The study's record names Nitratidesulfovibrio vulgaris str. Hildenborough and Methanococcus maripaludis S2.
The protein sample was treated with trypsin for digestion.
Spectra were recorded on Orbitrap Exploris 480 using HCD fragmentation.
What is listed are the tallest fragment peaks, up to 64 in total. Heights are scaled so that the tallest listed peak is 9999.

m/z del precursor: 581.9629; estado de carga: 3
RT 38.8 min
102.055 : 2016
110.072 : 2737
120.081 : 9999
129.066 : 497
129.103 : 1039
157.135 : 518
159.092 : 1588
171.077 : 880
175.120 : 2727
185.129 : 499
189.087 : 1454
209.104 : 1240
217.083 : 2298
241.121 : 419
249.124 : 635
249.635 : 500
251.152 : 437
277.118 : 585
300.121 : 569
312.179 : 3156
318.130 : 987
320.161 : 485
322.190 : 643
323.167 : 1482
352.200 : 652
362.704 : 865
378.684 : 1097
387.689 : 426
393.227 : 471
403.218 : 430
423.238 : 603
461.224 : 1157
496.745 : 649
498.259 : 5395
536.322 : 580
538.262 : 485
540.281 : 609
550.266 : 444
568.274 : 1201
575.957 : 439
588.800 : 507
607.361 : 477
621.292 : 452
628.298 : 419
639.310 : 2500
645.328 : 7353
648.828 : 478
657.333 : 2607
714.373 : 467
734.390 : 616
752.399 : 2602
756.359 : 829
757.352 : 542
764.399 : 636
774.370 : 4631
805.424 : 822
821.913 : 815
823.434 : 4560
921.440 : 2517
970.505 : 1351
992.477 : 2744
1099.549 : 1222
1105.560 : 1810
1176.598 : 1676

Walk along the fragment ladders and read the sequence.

For precursor m/z 581.9629 and charge 3+: neutral mass 1742.867 Da.

The y series goes from the C-terminus, and its starting value is water plus a proton (19.018):
y1 175.120: +156.102 = R
y2 312.179: +137.059 = H
y3 498.259: +186.080 = W
y4 645.328: +147.069 = F
y5 774.370: +129.042 = E
y6 921.440: +147.070 = F
y7 992.477: +71.037 = A
y8 1105.560: +113.083 = L/I
y9 1176.598: +71.038 = A
From the last y ion up to MH+: 567.28 = residues not identified by this step

b series read N-terminus first; origin at a proton (1.007):
b2 217.083: +216.076 = a gap that could be C + L/I, or D + T, or E + S
b3 318.130: +101.047 = T
b5 568.274: +250.144 = a gap that could be H + L/I
b6 639.310: +71.036 = A
b7 752.399: +113.089 = L/I
b8 823.434: +71.035 = A
b9 970.505: +147.071 = F
b10 1099.549: +129.044 = E

What the steps support is (216.076 Da)T(250.144 Da)ALAFEFWHR; they leave the rest open. I and L are not distinguished.

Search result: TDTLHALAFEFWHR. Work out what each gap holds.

Gap 216.076 -> TD (216.075)
Gap 250.144 -> LH (250.143)
Total: 1742.853 Da calculated, 1742.867 Da from the precursor.

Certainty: firm, 99%
Fragment ions:
imm F 120.081
y4 645.328
y3 498.259
y5 774.370
b8 823.434
y2 312.179
y7 992.477
imm H 110.072
y1 175.120
y10++ 657.333
b7 752.399
y6 921.440
b6 639.310
b2 217.083
imm E 102.055
y8 1105.560
y9 1176.598
imm W 159.092
y4++ 323.167
a2 189.087
b9 970.505
internal-HA 209.104
b10 1099.549
b5 568.274
y6++ 461.224
y5-H2O++ 378.684
b3 318.130
y5-H2O 756.359
b8-H2O 805.424
y13++ 821.913
internal-TLH 352.200
y7++ 496.745
internal-LHA 322.190
y12++ 764.399
internal-FE-CO 249.124
b7-H2O 734.390
a5 540.281
internal-TLHA 423.238
internal-FE 277.118
b3-H2O 300.121
internal-AL-CO 157.135
y9++ 588.800
y3++ 249.635
internal-AL 185.129
b6++ 320.161
internal-HALA 393.227
precursor-H2O+++ 575.957
internal-LH 251.152
b8-H2O++ 403.218
y5++ 387.689
y4-NH3 628.298
y3-NH3++ 241.121